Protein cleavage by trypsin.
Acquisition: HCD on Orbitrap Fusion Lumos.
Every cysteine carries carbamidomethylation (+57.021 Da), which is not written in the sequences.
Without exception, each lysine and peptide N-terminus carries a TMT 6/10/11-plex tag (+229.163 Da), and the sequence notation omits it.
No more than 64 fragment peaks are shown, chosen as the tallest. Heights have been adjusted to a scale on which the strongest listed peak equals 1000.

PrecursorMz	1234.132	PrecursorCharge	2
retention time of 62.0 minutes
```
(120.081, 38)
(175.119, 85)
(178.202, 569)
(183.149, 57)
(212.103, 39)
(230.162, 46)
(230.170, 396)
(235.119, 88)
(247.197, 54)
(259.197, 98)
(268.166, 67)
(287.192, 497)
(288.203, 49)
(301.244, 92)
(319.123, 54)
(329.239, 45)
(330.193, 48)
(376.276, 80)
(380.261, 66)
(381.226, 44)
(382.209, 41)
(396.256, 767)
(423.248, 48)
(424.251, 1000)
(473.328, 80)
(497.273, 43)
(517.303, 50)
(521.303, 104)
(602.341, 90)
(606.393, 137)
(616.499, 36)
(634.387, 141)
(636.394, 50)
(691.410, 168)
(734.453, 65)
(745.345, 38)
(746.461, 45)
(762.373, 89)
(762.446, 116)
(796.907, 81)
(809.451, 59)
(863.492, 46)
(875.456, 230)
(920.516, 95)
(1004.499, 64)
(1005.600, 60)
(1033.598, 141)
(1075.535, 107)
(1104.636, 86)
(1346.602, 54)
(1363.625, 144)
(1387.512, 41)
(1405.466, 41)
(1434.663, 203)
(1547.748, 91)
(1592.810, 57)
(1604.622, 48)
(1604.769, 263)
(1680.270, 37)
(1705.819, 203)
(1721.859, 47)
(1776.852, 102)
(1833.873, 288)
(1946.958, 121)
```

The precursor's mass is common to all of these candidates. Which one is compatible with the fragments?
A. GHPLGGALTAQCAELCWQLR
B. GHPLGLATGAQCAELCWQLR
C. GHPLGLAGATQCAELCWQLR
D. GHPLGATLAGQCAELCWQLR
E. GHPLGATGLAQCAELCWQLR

E.

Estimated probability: 99%
Ions assigned:
- 175.119: y1
- 230.170: intact tag
- 235.119: internal HP
- 259.197: a1
- 268.166: internal PLG
- 287.192: b1
- 288.203: y2
- 396.256: a2
- 424.251: b2
- 497.273: internal PLGATG
- 521.303: b3
- 602.341: y4
- 606.393: a4
- 634.387: b4
- 691.410: b5
- 734.453: a6
- 745.345: y5-NH3
- 762.373: y5
- 762.446: b6
- 796.907: b14^2
- 863.492: b7
- 875.456: y6
- 920.516: b8
- 1004.499: y7
- 1005.600: a9
- 1033.598: b9
- 1075.535: y8
- 1104.636: b10
- 1346.602: y10-NH3
- 1363.625: y10
- 1434.663: y11
- 1547.748: y12
- 1592.810: b14
- 1604.769: y13
- 1705.819: y14
- 1776.852: y15
- 1833.873: y16
- 1946.958: y17